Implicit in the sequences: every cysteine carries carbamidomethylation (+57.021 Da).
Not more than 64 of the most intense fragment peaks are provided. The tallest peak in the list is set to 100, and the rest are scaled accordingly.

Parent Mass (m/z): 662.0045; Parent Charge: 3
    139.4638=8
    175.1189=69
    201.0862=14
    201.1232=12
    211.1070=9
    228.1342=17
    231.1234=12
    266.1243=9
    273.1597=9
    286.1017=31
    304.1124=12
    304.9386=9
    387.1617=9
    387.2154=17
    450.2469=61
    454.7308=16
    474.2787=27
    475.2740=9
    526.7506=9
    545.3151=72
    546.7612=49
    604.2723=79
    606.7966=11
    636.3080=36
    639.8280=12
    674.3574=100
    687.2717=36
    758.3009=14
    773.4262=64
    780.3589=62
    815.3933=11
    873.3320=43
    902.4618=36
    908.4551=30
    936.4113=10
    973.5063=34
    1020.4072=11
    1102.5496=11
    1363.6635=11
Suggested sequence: VQKHQNFEAEVEANKGR (99%)
Modifications: none | Molecular formula: C84H134N28O28 | Precursor mass error: -0.3 ppm | Explained intensity: 46% | Bond coverage: 10 of 16 | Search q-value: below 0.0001 | Measured neutral mass: 1982.992 Da
Explained peaks: 175.1189 y1; 201.0862 int EA; 211.1070 b2-NH3; 228.1342 b2; 266.1243 int HQ; 273.1597 y5++; 387.2154 y7++; 474.2787 y4; 475.2740 b4-H2O; 545.3151 y5; 674.3574 y6; 773.4262 y7; 902.4618 y8; 973.5063 y9; 1102.5496 y10; 1363.6635 y12
Looks chimeric with: DDRQGDADFQR/2 at m/z 661.79, with 387.1617 b3; 450.2469 y3; 636.3080 y5; 687.2717 b6; 758.3009 b7; 873.3320 b8; 936.4113 y8; 1020.4072 b9

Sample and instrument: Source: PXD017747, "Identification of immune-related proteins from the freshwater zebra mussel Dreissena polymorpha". Sample: Dreissena polymorpha. The peptides come from proteins digested with trypsin. Acquisition was done on Q Exactive HF.